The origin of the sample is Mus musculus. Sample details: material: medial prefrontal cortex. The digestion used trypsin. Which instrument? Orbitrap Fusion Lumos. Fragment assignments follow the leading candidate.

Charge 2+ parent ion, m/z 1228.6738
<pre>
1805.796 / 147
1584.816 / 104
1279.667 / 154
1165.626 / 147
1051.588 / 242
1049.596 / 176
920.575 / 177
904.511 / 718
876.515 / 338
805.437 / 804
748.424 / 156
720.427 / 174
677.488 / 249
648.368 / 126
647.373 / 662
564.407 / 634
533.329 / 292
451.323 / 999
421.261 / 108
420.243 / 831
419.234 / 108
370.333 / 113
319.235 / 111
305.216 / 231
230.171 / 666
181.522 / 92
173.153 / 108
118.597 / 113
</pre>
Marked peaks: 451.323 y_1; 564.407 y_2; 677.488 y_3; 920.575 y_5; 420.243 b_1; 533.329 b_2; 647.373 b_3; 748.424 b_4; 805.437 b_5; 904.511 b_6; 1051.588 b_7; 1165.626 b_8; 1279.667 b_9; 720.427 a_4; 876.515 a_6; 305.216 whole tag
Best match: (+304.21)-DLNTGVFNNQENEILK(+304.21) (prob. 99%)
Modified residues: a TMTpro tag on the N-terminus and a TMTpro tag on K16
Theoretical neutral mass: 2455.3204 Da
Error: +5.1 ppm
Explained intensity: 78%
Cleavages seen: 13 of 15
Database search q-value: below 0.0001
From protein: Potassium/sodium hyperpolarization-activated cyclic nucleotide-gated channel 1 (Hcn1, O88704)
Position in protein: 597-612
Organism: Mus musculus
Observed mass: 2455.333 Da